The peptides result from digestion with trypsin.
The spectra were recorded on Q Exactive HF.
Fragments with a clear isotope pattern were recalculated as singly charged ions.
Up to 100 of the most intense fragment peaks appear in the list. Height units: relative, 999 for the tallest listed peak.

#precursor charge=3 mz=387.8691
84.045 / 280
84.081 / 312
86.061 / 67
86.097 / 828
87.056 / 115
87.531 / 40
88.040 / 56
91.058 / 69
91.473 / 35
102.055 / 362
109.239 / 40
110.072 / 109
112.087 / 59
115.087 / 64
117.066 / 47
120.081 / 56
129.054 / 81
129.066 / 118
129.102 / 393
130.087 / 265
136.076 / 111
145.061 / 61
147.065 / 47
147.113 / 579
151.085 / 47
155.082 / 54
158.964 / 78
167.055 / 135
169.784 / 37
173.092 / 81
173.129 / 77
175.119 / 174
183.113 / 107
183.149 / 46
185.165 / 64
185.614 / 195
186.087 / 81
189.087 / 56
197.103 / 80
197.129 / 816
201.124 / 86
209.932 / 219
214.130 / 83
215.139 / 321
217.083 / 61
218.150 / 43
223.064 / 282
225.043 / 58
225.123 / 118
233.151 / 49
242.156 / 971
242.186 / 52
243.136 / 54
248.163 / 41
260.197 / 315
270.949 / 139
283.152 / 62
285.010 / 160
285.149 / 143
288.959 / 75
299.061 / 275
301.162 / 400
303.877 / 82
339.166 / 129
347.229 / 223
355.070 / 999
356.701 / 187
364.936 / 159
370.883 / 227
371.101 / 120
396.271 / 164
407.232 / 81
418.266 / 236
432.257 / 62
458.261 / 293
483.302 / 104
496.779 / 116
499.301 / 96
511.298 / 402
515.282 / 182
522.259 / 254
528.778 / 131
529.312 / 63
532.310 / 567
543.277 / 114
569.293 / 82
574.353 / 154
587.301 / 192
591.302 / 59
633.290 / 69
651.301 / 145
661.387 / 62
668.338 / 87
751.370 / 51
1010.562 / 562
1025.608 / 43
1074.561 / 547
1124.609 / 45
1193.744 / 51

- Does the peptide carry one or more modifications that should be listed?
  Yes. What should be reported: oxidation on M8.

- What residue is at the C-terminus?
  K = lysine.

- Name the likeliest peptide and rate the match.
  SGRPLEDM(+15.99)LK
Certainty: 0.99
Other possibilities: none close

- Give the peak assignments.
  imm L/I at 86.10, y1 at 147.11, y9-CH4SO at 1010.56, y9 at 1074.56, b5 at 511.30, b3 at 301.16, y1-H2O at 129.10, imm E at 102.06, y2 at 260.20, imm K-NH3 at 84.08, y4-CH4SO at 458.26, imm E-H2O at 84.05, y1-NH3 at 130.09, y4 at 522.26, y5-CH4SO at 587.30, y5 at 651.30, y9-H2O++ at 528.78, a5 at 483.30, y3 at 407.23, y5-H2O at 633.29, b3-H2O at 283.15, b2 at 145.06, imm R-NH3 at 112.09, imm D at 88.04, y2-H2O at 242.19, b3++ at 151.09, a2 at 117.07